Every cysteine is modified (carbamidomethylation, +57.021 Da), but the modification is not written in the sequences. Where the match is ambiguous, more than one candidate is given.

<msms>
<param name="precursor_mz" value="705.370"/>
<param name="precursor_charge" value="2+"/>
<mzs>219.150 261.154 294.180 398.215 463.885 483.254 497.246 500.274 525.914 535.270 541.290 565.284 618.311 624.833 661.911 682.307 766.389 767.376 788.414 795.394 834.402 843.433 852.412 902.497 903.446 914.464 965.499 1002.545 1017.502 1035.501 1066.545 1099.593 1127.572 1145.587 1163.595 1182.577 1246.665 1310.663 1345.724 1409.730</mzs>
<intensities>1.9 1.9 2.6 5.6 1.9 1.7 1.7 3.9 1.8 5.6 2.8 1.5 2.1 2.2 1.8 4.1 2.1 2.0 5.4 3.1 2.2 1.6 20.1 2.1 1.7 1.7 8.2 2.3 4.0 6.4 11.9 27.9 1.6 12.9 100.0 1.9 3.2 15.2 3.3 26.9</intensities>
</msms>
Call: VFPTLGIM[+15.9949]HHNK (very strong)
PTMs: oxidation on M8; Chemical formula: C64H100N18O16S; Theoretical neutral mass: 1408.7285 Da; Matched intensity: 84%; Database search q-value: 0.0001; From protein: Elongation factor 1-gamma (Eef1g, Q9D8N0); Position in protein: 114-125; Cleavage: one end was not made by the enzyme; Order taken from the database: N11-K12
Interpreted peaks: a(2) 219.150, y(2) 261.154, y(3) 398.215, y(8)(2+) 483.254, y(4) 535.270, y(5)-64 618.311, y(5) 682.307, y(7)-64 788.414, y(6) 795.394, y(7) 852.412, y(8) 965.499, y(9)-64 1002.545, y(9) 1066.545, y(10)-64 1099.593, y(10)-18 1145.587, y(10) 1163.595, y(11)-64 1246.665, y(11) 1310.663, precursor 1409.730

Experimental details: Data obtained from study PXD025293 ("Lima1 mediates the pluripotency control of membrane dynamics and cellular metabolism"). The specimen is from Mus musculus. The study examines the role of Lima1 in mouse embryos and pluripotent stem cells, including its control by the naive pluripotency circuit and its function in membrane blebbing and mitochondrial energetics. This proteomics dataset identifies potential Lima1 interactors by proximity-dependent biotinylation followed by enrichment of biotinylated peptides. Experimental condition: treatment: proximity-dependent biotinylation of Lima1 interactors; extract: anti-biotin antibody enrichment of biotinylated peptides. The proteins had been digested by trypsin. Spectra from timsTOF Pro. Where isotope peaks gave a fragment's charge, it was converted to its singly charged m/z.